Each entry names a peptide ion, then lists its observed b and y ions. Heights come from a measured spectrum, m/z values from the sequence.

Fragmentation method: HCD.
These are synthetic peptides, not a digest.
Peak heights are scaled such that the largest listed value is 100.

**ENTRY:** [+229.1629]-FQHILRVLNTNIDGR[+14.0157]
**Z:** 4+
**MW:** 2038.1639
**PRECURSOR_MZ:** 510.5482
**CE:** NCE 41
#m/z, intensity, annotation
189.135, 16.0, y(1)
246.156, 100.0, y(2)
321.682, 19.0, b(3)++
342.213, 14.0, b(6)+++
361.183, 53.0, y(3)
377.239, 28.0, b(1)
378.224, 9.0, b(4)++
412.931, 4.0, b(8)+++
434.766, 5.0, b(5)++
450.945, 3.0, b(9)+++
474.267, 17.0, y(4)
505.297, 64.0, b(2)
512.816, 23.0, b(6)++
562.351, 13.0, b(7)++
588.310, 11.0, y(5)
618.893, 11.0, b(8)++
642.356, 26.0, b(3)
642.873, 11.0, y(11)++
675.914, 34.0, b(9)++
689.358, 3.0, y(6)
699.415, 6.0, y(12)++
726.438, 3.0, b(10)++
755.440, 5.0, b(4)
783.459, 9.0, b(11)++
803.401, 2.0, y(7)
868.524, 3.0, b(5)
916.485, 3.0, y(8)
1015.553, 2.0, y(9)
END

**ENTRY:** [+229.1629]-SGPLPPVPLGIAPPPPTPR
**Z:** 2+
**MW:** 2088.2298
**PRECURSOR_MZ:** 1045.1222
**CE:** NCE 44
#m/z, intensity, annotation
175.119, 10.0, y(1)
272.172, 16.0, y(2)
317.202, 53.0, b(1)
373.219, 9.0, y(3)
374.224, 100.0, b(2)
470.272, 11.0, y(4)
471.276, 47.0, b(3)
567.325, 19.0, y(5)
584.361, 87.0, b(4)
664.378, 22.0, y(6)
681.413, 15.0, b(5)
761.430, 64.0, y(7)
778.466, 3.0, b(6)
832.468, 18.0, y(8)
877.534, 30.0, b(7)
945.552, 5.0, y(9)
1002.573, 11.0, y(10)
1115.657, 4.0, y(11)
1144.693, 6.0, b(10)
1212.710, 44.0, y(12)
1311.778, 5.0, y(13)
1408.831, 18.0, y(14)
1505.884, 34.0, y(15)
END

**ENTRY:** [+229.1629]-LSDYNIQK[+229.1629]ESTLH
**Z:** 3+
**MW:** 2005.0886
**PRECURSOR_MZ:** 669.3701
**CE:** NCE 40
#m/z, intensity, annotation
156.077, 100.0, y(1)
269.161, 8.0, y(2)
343.254, 10.0, b(1)
430.286, 4.0, b(2)
457.241, 1.0, y(4)
545.313, 46.0, b(3)
586.283, 1.0, y(5)
708.377, 14.0, b(4)
710.914, 4.0, b(8)++
775.435, 10.0, b(9)++
818.951, 8.0, b(10)++
822.419, 27.0, b(5)
869.475, 3.0, b(11)++
935.504, 6.0, b(6)
943.541, 2.0, y(6)
1063.562, 4.0, b(7)
END

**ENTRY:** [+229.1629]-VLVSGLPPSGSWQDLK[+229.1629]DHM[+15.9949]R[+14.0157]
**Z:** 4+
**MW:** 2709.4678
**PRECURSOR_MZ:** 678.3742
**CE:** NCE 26
#m/z, intensity, annotation
473.229, 2.0, y(3)
529.803, 1.0, y(6)++
541.391, 2.0, b(3)
605.972, 3.0, y(13)+++
638.323, 100.0, y(14)+++
685.445, 22.0, b(5)
798.529, 40.0, b(6)
859.928, 2.0, y(12)++
908.454, 21.0, y(13)++
956.980, 18.0, y(14)++
END

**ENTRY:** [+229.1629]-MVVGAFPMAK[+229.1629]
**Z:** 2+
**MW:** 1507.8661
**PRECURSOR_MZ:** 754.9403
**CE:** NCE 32
#m/z, intensity, annotation
361.211, 29.0, b(1)
376.276, 14.0, y(1)
447.313, 10.0, y(2)
460.279, 47.0, b(2)
559.348, 38.0, b(3)
578.353, 4.0, y(3)
616.369, 17.0, b(4)
675.406, 100.0, y(4)
687.406, 48.0, b(5)
822.474, 36.0, y(5)
834.474, 69.0, b(6)
893.512, 16.0, y(6)
950.533, 69.0, y(7)
1049.602, 51.0, y(8)
1062.568, 6.0, b(8)
1133.605, 8.0, b(9)
1148.670, 37.0, y(9)
END

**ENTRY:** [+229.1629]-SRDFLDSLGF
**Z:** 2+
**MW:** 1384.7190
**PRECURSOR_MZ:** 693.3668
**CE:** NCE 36
#m/z, intensity, annotation
166.086, 17.0, y(1)
223.108, 13.0, y(2)
336.192, 1.0, y(3)
424.745, 5.0, b(5)++
482.258, 100.0, b(6)++
525.775, 39.0, b(7)++
582.317, 13.0, b(8)++
588.330, 8.0, b(3)
610.827, 23.0, b(9)++
735.399, 3.0, b(4)
848.483, 3.0, b(5)
963.510, 25.0, b(6)
1050.542, 16.0, b(7)
1163.626, 3.0, b(8)
1220.647, 4.0, b(9)
END

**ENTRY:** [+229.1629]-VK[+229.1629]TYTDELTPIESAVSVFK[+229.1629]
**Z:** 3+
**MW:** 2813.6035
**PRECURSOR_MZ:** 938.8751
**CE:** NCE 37
#m/z, intensity, annotation
329.239, 7.0, b(1)
343.752, 3.0, b(2)++
376.276, 34.0, y(1)
394.276, 4.0, b(3)++
475.807, 7.0, b(4)++
523.344, 50.0, y(2)
526.331, 6.0, b(5)++
583.845, 100.0, b(6)++
622.413, 18.0, y(3)
648.366, 93.0, b(7)++
686.497, 9.0, b(2)
704.908, 31.0, b(8)++
709.445, 51.0, y(4)
755.432, 22.0, b(9)++
787.544, 5.0, b(3)
803.958, 4.0, b(10)++
808.513, 22.0, y(5)
860.500, 2.0, b(11)++
879.550, 10.0, y(6)
925.022, 1.0, b(12)++
950.608, 4.0, b(4)
966.582, 15.0, y(7)
968.538, 1.0, b(13)++
1051.655, 2.0, b(5)
1095.625, 12.0, y(8)
1166.682, 23.0, b(6)
1208.709, 3.0, y(9)
1295.725, 17.0, b(7)
1305.762, 10.0, y(10)
1406.809, 1.0, y(11)
1408.809, 10.0, b(8)
1509.856, 6.0, b(9)
END

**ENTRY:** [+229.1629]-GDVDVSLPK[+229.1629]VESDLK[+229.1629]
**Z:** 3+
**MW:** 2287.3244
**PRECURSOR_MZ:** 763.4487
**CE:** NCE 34
#m/z, intensity, annotation
287.192, 8.0, b(1)
376.276, 32.0, y(1)
402.219, 56.0, b(2)
489.360, 86.0, y(2)
501.287, 12.0, b(3)
604.387, 7.0, y(3)
616.314, 75.0, b(4)
638.897, 3.0, y(7)++
685.408, 33.0, b(9)++
687.424, 100.0, y(8)++
691.419, 22.0, y(4)
715.382, 19.0, b(5)
734.942, 21.0, b(10)++
743.966, 14.0, y(9)++
787.482, 18.0, y(10)++
799.464, 20.0, b(11)++
802.414, 35.0, b(6)
820.461, 19.0, y(5)
837.016, 39.0, y(11)++
842.980, 4.0, b(12)++
894.530, 8.0, y(12)++
900.493, 47.0, b(13)++
915.498, 21.0, b(7)
919.530, 11.0, y(6)
944.064, 13.0, y(13)++
957.035, 5.0, b(14)++
1001.577, 2.0, y(14)++
1276.788, 1.0, y(7)
1373.840, 8.0, y(8)
END

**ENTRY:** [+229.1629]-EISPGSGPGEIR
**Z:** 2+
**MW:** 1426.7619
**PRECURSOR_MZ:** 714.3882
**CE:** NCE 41
#m/z, intensity, annotation
175.119, 51.0, y(1)
288.203, 63.0, y(2)
359.213, 100.0, b(1)
417.246, 2.0, y(3)
472.297, 38.0, b(2)
474.267, 1.0, y(4)
559.329, 48.0, b(3)
571.320, 13.0, y(5)
628.341, 10.0, y(6)
656.382, 1.0, b(4)
713.403, 11.0, b(5)
715.373, 5.0, y(7)
800.435, 12.0, b(6)
857.457, 25.0, b(7)
869.448, 36.0, y(9)
956.480, 23.0, y(10)
1011.531, 5.0, b(9)
1069.564, 23.0, y(11)
1140.573, 7.0, b(10)
END

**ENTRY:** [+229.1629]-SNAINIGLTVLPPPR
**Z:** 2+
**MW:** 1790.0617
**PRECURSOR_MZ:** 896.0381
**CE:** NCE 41
#m/z, intensity, annotation
175.119, 18.0, y(1)
272.172, 14.0, y(2)
317.202, 26.0, b(1)
369.224, 21.0, y(3)
431.245, 50.0, b(2)
466.277, 100.0, y(4)
475.295, 5.0, y(9)++
502.282, 68.0, b(3)
579.361, 14.0, y(5)
615.366, 43.0, b(4)
678.430, 7.0, y(6)
729.409, 69.0, b(5)
779.477, 6.0, y(7)
842.493, 21.0, b(6)
892.561, 3.0, y(8)
899.515, 29.0, b(7)
949.583, 19.0, y(9)
1012.599, 12.0, b(8)
1062.667, 8.0, y(10)
1113.646, 12.0, b(9)
1176.710, 15.0, y(11)
1212.715, 3.0, b(10)
1289.794, 7.0, y(12)
1325.799, 2.0, b(11)
1360.831, 4.0, y(13)
1474.874, 4.0, y(14)
END

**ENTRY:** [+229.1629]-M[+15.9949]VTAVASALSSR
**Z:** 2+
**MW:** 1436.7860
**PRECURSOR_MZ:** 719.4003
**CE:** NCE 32
#m/z, intensity, annotation
175.119, 56.0, y(1)
262.151, 10.0, y(2)
349.183, 11.0, y(3)
377.206, 54.0, b(1)
462.267, 9.0, y(4)
476.274, 24.0, b(2)
533.304, 15.0, y(5)
577.322, 14.0, b(3)
648.359, 27.0, b(4)
691.373, 47.0, y(7)
747.427, 29.0, b(5)
790.442, 36.0, y(8)
818.464, 15.0, b(6)
861.479, 82.0, y(9)
905.496, 13.0, b(7)
962.527, 100.0, y(10)
976.534, 14.0, b(8)
1061.595, 94.0, y(11)
1089.618, 11.0, b(9)
1176.650, 4.0, b(10)
END

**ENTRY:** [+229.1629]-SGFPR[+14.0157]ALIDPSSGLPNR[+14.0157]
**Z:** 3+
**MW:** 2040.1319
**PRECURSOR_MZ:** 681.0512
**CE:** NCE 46
#m/z, intensity, annotation
189.135, 60.0, y(1)
303.178, 3.0, y(2)
317.202, 12.0, b(1)
374.224, 35.0, b(2)
394.734, 11.0, b(5)++
400.230, 23.0, y(3)
430.253, 4.0, b(6)++
486.795, 8.0, b(7)++
513.314, 4.0, y(4)
521.292, 100.0, b(3)
543.337, 7.0, b(8)++
570.336, 9.0, y(5)
600.851, 96.0, b(9)++
618.345, 4.0, b(4)
649.377, 4.0, b(10)++
657.368, 13.0, y(6)
692.893, 2.0, b(11)++
736.409, 4.0, b(12)++
744.400, 13.0, y(7)
764.920, 5.0, b(13)++
788.462, 1.0, b(5)
841.453, 82.0, y(8)
956.480, 4.0, y(9)
972.583, 6.0, b(7)
1069.564, 2.0, y(10)
1182.648, 2.0, y(11)
1200.694, 10.0, b(9)
1253.685, 2.0, y(12)
END

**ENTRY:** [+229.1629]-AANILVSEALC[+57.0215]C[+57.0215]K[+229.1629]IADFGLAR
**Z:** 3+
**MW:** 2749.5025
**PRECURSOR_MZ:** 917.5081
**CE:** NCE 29
#m/z, intensity, annotation
175.119, 16.7, y(1)
301.207, 16.7, b(1)
372.244, 8.3, b(2)
486.287, 16.7, b(3)
563.330, 100.0, y(5)
599.371, 25.0, b(4)
712.456, 25.0, b(5)
749.394, 8.3, y(7)
811.524, 16.7, b(6)
862.478, 16.7, y(8)
1001.565, 8.3, b(14)++
1076.576, 8.3, y(17)++
1094.597, 58.3, b(16)++
END

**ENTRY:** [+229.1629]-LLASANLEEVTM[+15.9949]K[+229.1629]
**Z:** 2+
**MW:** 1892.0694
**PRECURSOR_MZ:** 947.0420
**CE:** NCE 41
#m/z, intensity, annotation
343.254, 100.0, b(1)
376.276, 39.0, y(1)
456.338, 68.0, b(2)
523.311, 2.0, y(2)
527.375, 53.0, b(3)
614.407, 39.0, b(4)
624.359, 4.0, y(3)
685.445, 23.0, b(5)
723.427, 1.0, y(4)
799.488, 43.0, b(6)
912.572, 17.0, b(7)
1041.614, 22.0, b(8)
1170.657, 17.0, b(9)
1269.725, 5.0, b(10)
1370.773, 2.0, b(11)
END